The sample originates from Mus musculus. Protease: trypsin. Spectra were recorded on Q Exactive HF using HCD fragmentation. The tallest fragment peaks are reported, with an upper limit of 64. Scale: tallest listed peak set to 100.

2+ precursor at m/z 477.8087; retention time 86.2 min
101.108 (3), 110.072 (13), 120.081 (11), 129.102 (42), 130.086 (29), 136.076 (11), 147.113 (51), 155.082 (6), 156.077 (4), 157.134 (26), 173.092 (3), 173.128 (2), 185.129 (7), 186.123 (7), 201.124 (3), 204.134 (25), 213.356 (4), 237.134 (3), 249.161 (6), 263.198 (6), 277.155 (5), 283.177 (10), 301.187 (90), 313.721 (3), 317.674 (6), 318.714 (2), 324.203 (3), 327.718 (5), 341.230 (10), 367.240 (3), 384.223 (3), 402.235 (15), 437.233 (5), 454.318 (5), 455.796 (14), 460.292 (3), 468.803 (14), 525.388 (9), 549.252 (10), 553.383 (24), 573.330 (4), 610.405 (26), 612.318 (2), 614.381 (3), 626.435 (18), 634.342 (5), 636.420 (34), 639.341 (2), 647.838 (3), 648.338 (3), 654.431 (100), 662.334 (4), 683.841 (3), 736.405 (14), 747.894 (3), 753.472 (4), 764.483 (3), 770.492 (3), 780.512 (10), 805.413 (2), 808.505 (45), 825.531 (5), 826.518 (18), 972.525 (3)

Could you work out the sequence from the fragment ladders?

Precursor (2+) at m/z 477.8087: neutral mass 953.603 Da.

The y ions, taken from the C-terminus, build up from water plus a proton (19.018):
y1 147.113: +128.095 = K
y2 204.134: +57.021 = G
y3 301.187: +97.053 = P
y4 402.235: +101.048 = T
y? 770.492: +368.257 = an unassigned stretch
From the end of the y ladder to the whole peptide (MH+): 184.12 = a gap, perhaps A + L/I

b series, N-terminal end first, starting from the mass of a proton (1.007):
b2 185.129: +184.122 = a gap, perhaps A + L/I
b3 341.230: +156.101 = R
b4 454.318: +113.088 = L/I
b5 553.383: +99.065 = V
b6 654.431: +101.048 = T
b8 808.505: +154.074 = a gap, perhaps G + P
The whole peptide (MH+ - H2O) lies 128.09 above the last b ion, matching K

These steps get as far as <184.122>RLVTPGK, leaving the gaps open. L is written for L/I.

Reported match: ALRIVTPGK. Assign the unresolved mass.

The gap of 184.122 is AL, calculated 184.121.
Calculated mass 953.602 Da; observed 953.603 Da.

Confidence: firm, 99%
Annotated peaks:
imm K: 101.108
y1-H2O: 129.102
y1-NH3: 130.086
y1: 147.113
int. PG: 155.082
a2: 157.134
int. VT-CO: 173.128
b2: 185.129
y2-H2O: 186.123
int. VT: 201.124
y2: 204.134
y3-H2O: 283.177
y3: 301.187
b6-H2O^2: 318.714
b3-NH3: 324.203
b6^2: 327.718
b3: 341.230
b7-H2O^2: 367.240
y4-H2O: 384.223
y4: 402.235
b4: 454.318
parent-H2O^2: 468.803
a5: 525.388
b5: 553.383
a6: 626.435
b6-H2O: 636.420
b6: 654.431
y7: 770.492
a8: 780.512
b8: 808.505